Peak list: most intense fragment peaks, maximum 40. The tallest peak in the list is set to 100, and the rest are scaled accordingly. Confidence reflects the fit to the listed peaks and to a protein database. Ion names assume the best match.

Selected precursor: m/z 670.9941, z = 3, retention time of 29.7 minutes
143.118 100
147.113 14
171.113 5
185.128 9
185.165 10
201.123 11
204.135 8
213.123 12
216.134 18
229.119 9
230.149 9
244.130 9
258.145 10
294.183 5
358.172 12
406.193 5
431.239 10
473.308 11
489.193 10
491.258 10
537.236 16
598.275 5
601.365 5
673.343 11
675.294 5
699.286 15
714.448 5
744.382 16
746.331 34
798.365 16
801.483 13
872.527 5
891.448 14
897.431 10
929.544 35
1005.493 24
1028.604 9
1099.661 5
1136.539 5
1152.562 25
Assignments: {"147.11": "y1 +K", "294.18": "y2 +F", "431.24": "y3 +H", "673.34": "y5 +NQ", "744.38": "y6 +A", "891.45": "y7 +F", "1005.49": "y8 +N", "1152.56": "y9 +F", "171.11": "b1 +[Carbamidomethyl]-I", "258.15": "b2 +S", "675.29": "b6", "746.33": "b7 +A", "143.12": "a1", "230.15": "a2", "185.13": "internal AL"}
Likeliest peptide: [Carbamidomethyl]-ISSDTNALFNFANQHFK 85%
PTMs: carbamidomethylation on the N-terminus
Calculated mass: 2009.9595 Da
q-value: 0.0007

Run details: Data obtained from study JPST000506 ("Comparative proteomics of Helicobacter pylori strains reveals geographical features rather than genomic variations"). Experimental condition: organism: Helicobacter pylori. The enzyme used for digestion was trypsin.